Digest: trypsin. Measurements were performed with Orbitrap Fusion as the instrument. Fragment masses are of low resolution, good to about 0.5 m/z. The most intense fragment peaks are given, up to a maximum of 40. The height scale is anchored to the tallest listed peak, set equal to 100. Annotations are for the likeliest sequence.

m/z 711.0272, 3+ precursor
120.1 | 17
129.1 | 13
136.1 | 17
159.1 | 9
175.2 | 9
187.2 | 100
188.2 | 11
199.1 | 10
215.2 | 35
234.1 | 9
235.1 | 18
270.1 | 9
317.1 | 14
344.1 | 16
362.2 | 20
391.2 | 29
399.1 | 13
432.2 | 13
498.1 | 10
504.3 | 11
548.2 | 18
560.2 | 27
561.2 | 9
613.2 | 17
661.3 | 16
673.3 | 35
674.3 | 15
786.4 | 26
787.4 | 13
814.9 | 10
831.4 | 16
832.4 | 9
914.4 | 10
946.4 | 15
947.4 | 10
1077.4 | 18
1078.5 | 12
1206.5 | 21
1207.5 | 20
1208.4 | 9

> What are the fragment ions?
mz,ion
187.2,b3-H2O++
673.3,y6+
391.2,b3+
560.2,y5+
786.4,y7+
235.1,a2+
136.1,imm(Y)
674.3,y6+ isotope
317.1,y3+
432.2,y4+
787.4,y7+ isotope
504.3,b4+
914.4,y8+
175.2,y1+
561.2,y5+ isotope
159.1,y3++

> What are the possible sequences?
YVQLPGDEVDTQLLQDAAR
Assignment confidence: 99%